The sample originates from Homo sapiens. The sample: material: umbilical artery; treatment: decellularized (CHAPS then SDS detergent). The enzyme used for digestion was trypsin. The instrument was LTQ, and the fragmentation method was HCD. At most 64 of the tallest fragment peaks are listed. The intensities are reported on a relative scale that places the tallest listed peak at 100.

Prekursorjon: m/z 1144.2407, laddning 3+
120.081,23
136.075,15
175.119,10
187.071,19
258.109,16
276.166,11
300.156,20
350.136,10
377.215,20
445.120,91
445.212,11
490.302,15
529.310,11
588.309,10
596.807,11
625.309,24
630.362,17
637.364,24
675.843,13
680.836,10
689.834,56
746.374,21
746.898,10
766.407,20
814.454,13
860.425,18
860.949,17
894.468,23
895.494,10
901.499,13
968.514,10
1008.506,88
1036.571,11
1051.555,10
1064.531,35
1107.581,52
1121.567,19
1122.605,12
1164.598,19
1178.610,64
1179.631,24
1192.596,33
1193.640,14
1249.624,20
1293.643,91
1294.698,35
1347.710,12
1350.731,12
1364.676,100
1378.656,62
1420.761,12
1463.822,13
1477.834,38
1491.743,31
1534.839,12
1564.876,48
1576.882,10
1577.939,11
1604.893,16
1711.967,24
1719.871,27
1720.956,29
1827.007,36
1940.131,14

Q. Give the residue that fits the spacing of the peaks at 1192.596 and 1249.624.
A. The gap amounts to 57.028; the matching residue is glycine (G) at residue mass 57.021.

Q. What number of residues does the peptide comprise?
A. Peptide length = 32 residues.

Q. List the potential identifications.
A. {"LGTTRTPSSYGAGELLDFSLADAVNQEFLTTR": 0.99}

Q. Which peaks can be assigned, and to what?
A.
- y12, 1364.676
- y11, 1293.643
- y8, 1008.506
- y10, 1178.610
- b14, 1378.656
- b14 2+, 689.834
- y9, 1107.581
- b10, 1064.531
- b12, 1192.596
- b15, 1491.743
- b17, 1719.871
- b13 2+, 625.309
- y10 13C, 1179.631
- y5, 637.364
- F immonium, 120.081
- y7, 894.468
- b15 2+, 746.374
- int. GEL, 300.156
- y3, 377.215
- y6, 766.407
- b13, 1249.624
- int. GE, 187.071
- a12, 1164.598
- b11, 1121.567
- b17 2+, 860.425
- b6, 630.362
- int. QE, 258.109
- y4, 490.302
- Y immonium, 136.075
- b8, 814.454
- b5, 529.310
- b12 2+, 596.807
- y2, 276.166
- y1, 175.119
- b14-H2O 2+, 680.836
- int. DFS, 350.136

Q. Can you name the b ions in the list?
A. b5, b6, b8, b10, b11, b12, b13, b14, b15 and b17.